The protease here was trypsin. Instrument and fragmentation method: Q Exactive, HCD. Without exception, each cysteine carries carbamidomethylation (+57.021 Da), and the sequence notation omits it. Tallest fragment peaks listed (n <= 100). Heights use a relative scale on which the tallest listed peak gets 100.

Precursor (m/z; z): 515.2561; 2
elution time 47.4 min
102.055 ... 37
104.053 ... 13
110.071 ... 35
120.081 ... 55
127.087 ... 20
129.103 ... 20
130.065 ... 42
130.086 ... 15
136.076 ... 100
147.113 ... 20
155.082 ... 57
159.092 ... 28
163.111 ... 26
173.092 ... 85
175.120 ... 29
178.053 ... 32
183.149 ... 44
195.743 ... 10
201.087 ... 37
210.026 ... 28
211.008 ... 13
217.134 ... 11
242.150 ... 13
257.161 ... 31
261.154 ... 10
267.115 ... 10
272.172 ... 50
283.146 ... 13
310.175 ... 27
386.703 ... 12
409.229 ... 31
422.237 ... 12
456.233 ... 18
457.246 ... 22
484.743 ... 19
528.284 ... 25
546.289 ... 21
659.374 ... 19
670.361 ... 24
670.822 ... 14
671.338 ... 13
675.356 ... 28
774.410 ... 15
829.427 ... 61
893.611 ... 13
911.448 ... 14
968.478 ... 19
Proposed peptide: AEGPFAFYK
Confidence in the match: 99%
Next best: -
PTMs: none
Elemental formula: C51H68N10O13
Mass error: +0.9 ppm
Share of listed intensity explained: 42%
Bond coverage: 7 of 8
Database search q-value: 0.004
Precursor neutral mass: 1028.498 Da
Order not fixed by the main ion series: A1-E2
Ions assigned:
y1 147.113
y2 310.175
y3 457.246
y4 528.284
y5 675.356
y6^2 386.703
y7 829.427
b2 201.087
y1-H2O 129.103
y1-NH3 130.086
a2 173.092
imm E 102.055
imm F 120.081
imm Y 136.076